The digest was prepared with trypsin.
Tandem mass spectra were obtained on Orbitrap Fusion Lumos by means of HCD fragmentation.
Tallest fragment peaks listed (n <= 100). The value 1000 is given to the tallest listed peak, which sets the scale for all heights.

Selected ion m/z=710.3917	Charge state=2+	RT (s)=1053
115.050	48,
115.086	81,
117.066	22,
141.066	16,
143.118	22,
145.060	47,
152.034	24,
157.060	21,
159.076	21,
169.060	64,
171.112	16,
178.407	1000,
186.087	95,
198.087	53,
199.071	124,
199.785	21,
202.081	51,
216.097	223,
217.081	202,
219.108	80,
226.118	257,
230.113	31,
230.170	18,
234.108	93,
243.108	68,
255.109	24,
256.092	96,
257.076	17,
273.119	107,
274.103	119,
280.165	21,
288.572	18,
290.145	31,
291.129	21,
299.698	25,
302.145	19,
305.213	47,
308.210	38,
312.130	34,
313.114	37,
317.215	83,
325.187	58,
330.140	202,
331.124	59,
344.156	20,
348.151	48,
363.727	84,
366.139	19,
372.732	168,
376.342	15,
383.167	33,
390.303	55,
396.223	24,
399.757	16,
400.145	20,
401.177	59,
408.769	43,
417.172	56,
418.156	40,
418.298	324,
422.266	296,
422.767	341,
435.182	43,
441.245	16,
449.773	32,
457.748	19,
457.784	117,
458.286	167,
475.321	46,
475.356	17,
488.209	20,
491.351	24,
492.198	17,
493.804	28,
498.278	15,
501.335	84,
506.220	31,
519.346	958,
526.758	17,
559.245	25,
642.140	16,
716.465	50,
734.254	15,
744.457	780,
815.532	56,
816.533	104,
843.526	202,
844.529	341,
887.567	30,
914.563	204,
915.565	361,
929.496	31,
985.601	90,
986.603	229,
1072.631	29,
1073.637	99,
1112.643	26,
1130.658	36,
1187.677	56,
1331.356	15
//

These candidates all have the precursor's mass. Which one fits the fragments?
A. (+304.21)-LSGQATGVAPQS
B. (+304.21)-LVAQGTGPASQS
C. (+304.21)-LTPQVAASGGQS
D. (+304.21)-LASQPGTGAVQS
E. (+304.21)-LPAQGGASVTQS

C
In terms of matched b and y ions, the counts are 2 for A, 3 for B, 12 for C, 2 for D and 2 for E.

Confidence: very high, 99%
Fragment matches: {"115.050": "int GG", "117.066": "int SG-CO", "141.066": "int AS-H2O", "143.118": "int VA-CO", "145.060": "int SG", "159.076": "int AS", "171.112": "int VA", "186.087": "int GQ", "202.081": "int SGG", "216.097": "y_2-H2O", "217.081": "y_2-NH3", "226.118": "int PQ", "230.113": "int AAS", "234.108": "y_2", "243.108": "int GGQ", "273.119": "y_3-H2O", "274.103": "y_3-NH3", "291.129": "y_3", "305.213": "tag ion", "325.187": "int PQV", "330.140": "y_4-H2O", "331.124": "y_4-NH3", "348.151": "y_4", "390.303": "a_1", "396.223": "int PQVA", "417.172": "y_5-H2O", "418.156": "y_5-NH3", "418.298": "b_1", "435.182": "y_5", "488.209": "y_6-H2O", "491.351": "a_2", "501.335": "b_2-H2O", "506.220": "y_6", "519.346": "b_2", "559.245": "y_7-H2O", "716.465": "a_4", "744.457": "b_4", "815.532": "a_5", "843.526": "b_5", "914.563": "b_6", "985.601": "b_7", "1072.631": "b_8"}